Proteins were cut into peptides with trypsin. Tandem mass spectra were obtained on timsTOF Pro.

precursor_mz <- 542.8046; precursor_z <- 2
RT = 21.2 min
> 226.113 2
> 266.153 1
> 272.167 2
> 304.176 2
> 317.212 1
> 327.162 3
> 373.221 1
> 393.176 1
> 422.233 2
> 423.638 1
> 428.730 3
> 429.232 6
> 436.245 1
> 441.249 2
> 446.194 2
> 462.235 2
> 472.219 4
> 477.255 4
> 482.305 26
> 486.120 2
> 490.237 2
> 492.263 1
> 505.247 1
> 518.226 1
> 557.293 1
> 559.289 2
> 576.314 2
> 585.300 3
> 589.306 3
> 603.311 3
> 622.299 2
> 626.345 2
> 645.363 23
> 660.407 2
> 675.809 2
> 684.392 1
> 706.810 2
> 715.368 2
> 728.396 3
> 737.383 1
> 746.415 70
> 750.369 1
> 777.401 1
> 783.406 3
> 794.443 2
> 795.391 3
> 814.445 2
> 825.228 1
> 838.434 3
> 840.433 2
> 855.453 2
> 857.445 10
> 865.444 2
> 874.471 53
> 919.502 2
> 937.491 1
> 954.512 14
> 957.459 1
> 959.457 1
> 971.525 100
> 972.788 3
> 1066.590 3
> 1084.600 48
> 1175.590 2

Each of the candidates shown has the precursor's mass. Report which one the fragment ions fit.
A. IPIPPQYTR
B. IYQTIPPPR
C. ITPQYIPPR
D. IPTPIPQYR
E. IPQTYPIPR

Pick E, IPQTYPIPR.

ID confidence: very strong, 99%
Peak labels: y2 272.17 | PQT internal 327.16 | QTY internal 393.18 | b4-H2O 422.23 | y7-H2O++ 428.73 | y8-H2O++ 477.26 | y4 482.31 | b5-H2O 585.30 | b5 603.31 | y5 645.36 | y6 746.42 | y7-NH3 857.45 | y7 874.47 | y8 971.53 | prec 1084.60